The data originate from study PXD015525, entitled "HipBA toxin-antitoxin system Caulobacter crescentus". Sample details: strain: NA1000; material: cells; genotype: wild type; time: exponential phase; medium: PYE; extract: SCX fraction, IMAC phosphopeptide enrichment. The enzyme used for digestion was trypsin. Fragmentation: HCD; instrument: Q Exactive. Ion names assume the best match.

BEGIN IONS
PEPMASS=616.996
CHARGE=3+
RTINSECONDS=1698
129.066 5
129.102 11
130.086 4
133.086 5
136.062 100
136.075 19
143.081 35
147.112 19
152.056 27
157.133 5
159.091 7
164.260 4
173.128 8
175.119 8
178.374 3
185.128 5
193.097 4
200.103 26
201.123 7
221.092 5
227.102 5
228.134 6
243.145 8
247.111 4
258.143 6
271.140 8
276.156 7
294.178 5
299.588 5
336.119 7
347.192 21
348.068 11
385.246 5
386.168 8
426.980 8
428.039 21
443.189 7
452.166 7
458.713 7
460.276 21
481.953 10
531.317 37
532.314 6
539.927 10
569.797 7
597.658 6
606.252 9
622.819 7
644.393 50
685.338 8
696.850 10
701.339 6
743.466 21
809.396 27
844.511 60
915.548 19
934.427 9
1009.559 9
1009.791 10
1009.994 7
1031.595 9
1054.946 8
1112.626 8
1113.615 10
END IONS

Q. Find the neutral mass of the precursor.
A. Take the m/z, subtract 1.00728, multiply what remains by 3, and you get 1847.966 Da.

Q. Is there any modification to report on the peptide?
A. The answer is no.

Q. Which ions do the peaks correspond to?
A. y1 147.112 | y2 276.156 | y3 347.192 | y4 460.276 | y5 531.317 | y6 644.393 | y7 743.466 | y8 844.511 | y9 915.548 | b2 143.081 | b3 200.103 | b4 271.140 | b5 386.168 | b6 443.189 | b7 606.252 | b10 934.427 | y1-H2O 129.102 | y1-NH3 130.086 | y2-H2O 258.143 | y11-H2O 1112.626 | y11-NH3 1113.615 | a4 243.145 | int AG 129.066 | int IA-CO 157.133 | int TV-CO 173.128 | int IA 185.128 | int GY-CO 193.097 | int TV 201.123 | int GY 221.092 | int LN 228.134 | int DGY 336.119 | int ATVI 385.246 | immonium Y 136.075

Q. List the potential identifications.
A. AAGADGYLNTATVIAIAEK
Reliability: 0.99

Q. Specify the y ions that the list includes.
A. y1, y2, y3, y4, y5, y6, y7, y8 and y9.

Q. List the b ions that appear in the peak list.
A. b2, b3, b4, b5, b6, b7 and b10.

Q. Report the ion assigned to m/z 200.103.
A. m/z 200.103 is b3: the first 3 residues (AAG), charge 1+.

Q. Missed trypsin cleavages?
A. None.